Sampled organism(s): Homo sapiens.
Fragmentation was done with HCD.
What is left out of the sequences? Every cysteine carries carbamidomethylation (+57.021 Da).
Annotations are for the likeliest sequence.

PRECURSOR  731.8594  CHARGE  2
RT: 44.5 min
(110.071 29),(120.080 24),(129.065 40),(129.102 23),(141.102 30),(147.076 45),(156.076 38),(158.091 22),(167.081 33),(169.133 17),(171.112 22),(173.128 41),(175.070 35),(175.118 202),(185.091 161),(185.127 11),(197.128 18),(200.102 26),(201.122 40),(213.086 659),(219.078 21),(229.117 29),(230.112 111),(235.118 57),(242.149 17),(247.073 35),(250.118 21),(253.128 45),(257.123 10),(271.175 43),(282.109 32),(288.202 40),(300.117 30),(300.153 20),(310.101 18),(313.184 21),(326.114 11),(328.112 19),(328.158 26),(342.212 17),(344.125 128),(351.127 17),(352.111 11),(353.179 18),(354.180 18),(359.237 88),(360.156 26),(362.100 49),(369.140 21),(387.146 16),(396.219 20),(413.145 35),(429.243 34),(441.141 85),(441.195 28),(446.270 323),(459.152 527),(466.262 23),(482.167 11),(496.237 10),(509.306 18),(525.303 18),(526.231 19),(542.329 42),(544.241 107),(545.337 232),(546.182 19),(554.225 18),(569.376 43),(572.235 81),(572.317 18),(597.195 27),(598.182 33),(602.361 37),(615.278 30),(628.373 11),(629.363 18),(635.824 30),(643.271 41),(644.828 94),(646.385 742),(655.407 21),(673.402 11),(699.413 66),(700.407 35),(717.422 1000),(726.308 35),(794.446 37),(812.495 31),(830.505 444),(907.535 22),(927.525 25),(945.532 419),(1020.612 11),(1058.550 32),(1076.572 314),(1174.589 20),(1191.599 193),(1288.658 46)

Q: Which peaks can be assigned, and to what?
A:
175.118  y1 +R
288.202  y2 +L
359.237  y3 +A
446.270  y4 +S
545.337  y5 +V
646.385  y6 +T
717.422  y7 +A
830.505  y8 +L
945.532  y9 +D
1076.572  y10 +M
1191.599  y11 +D
1288.658  y12 +P
644.828  y12^2+
175.070  b2 +SS
387.146  b4 +PD
158.091  y1-NH3
271.175  y2-NH3
342.212  y3-NH3
429.243  y4-NH3
628.373  y6-H2O
629.363  y6-NH3
699.413  y7-H2O
812.495  y8-H2O
927.525  y9-H2O
635.824  y12-H2O^2+
369.140  b4-H2O
147.076  a2
167.081  int SP-H2O
173.128  int TV-CO
185.091  int SP
185.127  int LA
201.122  int TV
213.086  int PD
219.078  int DM-CO
229.117  int DL
247.073  int DM
282.109  int SPD-H2O
300.117  int SPD
300.153  int DLA
344.125  int PDM
360.156  int MDL
362.100  int DMD
459.152  int PDMD
572.235  int PDMDL
643.271  int PDMDLA

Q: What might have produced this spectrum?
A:
- SSPDMDLATVSALR (prob. 0.99)

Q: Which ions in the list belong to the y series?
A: y1, y2, y3, y4, y5, y6, y7, y8, y9, y10, y11 and y12.

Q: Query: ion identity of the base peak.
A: The peak at m/z 717.422 belongs to y7, i.e. the last 7 residues (ATVSALR), charge 1+.

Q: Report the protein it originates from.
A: Pyrroline-5-carboxylate reductase 1, mitochondrial (PYCR1, P32322), residues 33 to 46.